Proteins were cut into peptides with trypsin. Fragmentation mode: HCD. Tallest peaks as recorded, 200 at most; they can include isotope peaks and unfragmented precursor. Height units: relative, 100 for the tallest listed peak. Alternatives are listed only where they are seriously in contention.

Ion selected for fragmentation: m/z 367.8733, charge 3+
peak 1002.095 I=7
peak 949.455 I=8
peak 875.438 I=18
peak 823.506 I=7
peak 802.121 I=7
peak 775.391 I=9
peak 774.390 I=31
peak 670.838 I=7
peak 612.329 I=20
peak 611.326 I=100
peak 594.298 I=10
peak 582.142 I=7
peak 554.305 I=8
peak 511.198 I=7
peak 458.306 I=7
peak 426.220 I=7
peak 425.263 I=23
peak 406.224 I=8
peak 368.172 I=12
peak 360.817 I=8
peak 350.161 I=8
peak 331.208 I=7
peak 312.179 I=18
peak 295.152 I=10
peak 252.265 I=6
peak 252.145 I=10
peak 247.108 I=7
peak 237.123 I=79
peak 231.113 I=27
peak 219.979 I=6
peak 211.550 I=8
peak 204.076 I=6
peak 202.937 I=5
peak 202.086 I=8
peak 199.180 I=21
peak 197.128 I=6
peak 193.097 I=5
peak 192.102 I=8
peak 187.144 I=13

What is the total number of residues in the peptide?
9 amino acid residues.

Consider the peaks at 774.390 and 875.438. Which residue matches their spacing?
The step is 101.048; threonine (T) has residue mass 101.048 and matches it.

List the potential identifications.
ILTYGELHR (prob. 0.99)

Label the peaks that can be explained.
611.326 [y5], 774.390 [y6], 425.263 [y3], 199.180 [a2], 612.329 [y5 iso1], 312.179 [y2], 875.438 [y7], 594.298 [y5-NH3], 295.152 [y2-NH3], 775.391 [y6 iso1], 554.305 [y4]

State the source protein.
Acetyl-coenzyme A synthetase (acsA, Q8KBY0), residues 121 to 129.